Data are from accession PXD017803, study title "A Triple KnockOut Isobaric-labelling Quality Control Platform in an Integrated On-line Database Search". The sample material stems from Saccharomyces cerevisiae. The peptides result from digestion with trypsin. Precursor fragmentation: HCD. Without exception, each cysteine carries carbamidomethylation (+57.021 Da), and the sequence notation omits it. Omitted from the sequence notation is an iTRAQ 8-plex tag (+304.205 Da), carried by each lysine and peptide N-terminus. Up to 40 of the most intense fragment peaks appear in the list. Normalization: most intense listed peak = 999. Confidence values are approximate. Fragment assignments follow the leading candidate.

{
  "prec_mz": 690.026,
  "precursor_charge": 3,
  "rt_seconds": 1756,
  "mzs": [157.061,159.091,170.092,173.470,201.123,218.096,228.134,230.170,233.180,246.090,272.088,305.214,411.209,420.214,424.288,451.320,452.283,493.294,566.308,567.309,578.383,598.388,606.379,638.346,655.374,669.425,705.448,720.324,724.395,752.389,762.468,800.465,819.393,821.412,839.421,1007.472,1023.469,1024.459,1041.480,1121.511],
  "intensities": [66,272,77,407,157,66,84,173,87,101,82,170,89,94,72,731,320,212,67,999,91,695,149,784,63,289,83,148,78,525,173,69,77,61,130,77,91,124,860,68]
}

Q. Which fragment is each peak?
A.
ion	m/z
y1	451.32
y2	598.39
y3	669.43
y4	800.47
b1	452.28
b2	567.31
b3	638.35
b4	752.39
b5	839.42
b7	1041.48
b5-H2O	821.41
b7-H2O	1023.47
b7-NH3	1024.46
a1	424.29
a4	724.40
int NM-CO	218.10
int IN	228.13
int NM	246.09
whole tag	305.21

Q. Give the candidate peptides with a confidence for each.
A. FDANSSDINMAFK 99%

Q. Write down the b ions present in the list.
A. b1, b2, b3, b4, b5 and b7.

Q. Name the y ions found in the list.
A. y1, y2, y3 and y4.